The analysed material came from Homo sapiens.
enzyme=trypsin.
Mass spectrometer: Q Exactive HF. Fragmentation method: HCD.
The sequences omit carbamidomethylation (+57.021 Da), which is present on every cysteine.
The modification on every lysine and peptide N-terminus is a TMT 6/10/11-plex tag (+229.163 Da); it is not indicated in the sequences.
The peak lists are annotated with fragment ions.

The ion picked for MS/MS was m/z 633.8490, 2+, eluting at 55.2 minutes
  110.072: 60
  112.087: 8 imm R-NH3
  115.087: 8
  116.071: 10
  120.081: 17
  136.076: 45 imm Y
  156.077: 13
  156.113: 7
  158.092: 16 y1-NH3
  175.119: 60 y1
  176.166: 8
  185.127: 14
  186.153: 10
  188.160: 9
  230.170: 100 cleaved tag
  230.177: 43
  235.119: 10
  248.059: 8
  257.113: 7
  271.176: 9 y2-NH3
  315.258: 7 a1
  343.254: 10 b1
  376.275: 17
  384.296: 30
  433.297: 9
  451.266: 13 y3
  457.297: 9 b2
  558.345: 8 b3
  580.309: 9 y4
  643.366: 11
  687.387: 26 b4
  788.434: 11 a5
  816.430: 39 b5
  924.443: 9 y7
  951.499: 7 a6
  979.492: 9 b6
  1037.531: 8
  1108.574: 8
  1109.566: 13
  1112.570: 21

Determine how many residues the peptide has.
Peptide length = 8 residues.

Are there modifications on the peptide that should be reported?
No, none.

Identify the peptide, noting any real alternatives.
LNTEEYLR
How sure: almost certain

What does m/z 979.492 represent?
That's b6 at m/z 979.492, in other words the first 6 residues (LNTEEY), charge 1+.

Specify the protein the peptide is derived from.
Kinetochore-associated protein 1 (KNTC1, P50748), residues 1757 to 1764.

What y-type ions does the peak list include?
y1, y3, y4 and y7.

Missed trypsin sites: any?
Missed cleavages: none.